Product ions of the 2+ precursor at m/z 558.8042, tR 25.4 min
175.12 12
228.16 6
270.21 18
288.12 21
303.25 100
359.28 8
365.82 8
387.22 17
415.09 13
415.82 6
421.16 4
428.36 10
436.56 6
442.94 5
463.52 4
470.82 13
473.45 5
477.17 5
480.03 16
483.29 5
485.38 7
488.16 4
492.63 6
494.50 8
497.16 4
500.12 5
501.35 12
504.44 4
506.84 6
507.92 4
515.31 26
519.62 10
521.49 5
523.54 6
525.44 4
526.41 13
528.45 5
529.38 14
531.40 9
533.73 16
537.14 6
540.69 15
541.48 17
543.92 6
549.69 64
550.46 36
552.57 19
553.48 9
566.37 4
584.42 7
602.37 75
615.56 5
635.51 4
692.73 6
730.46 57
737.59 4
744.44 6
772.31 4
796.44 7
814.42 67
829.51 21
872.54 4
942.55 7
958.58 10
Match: GTEVKSPDKR (99%)
Modifications: none; Molecular formula: C46H81N15O17; Monoisotopic mass: 1115.5935 Da; Explained intensity: 60%; Bonds covered: 6 of 9; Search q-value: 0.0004; Source protein: Microtubule-associated protein (LOC110082539, A0ABM5GME4); Protein positions: 2137-2146; Residues whose order the peaks leave open: G1-T2, S6-D8
Matched peaks:
| m/z | ion |
|---|---|
| 175.12 | y1 |
| 270.21 | b3-H2O |
| 288.12 | b3 |
| 303.25 | y2 |
| 359.28 | a4 |
| 365.82 | y6++ |
| 387.22 | b4 |
| 470.82 | y8-H2O++ |
| 480.03 | y8++ |
| 515.31 | y4 or b5 |
| 549.69 | precursor-H2O++ |
| 602.37 | y5 |
| 730.46 | y6 |
| 796.44 | b8-H2O |
| 814.42 | b8 |
| 829.51 | y7 |
| 942.55 | b9 |
| 958.58 | y8 |

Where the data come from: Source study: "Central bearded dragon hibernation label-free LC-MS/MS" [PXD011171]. Organism: Pogona vitticeps. The peptides come from proteins digested with trypsin. MS instrument: Orbitrap Fusion Lumos. Fragments were measured at unit resolution, so match them within 0.5 m/z.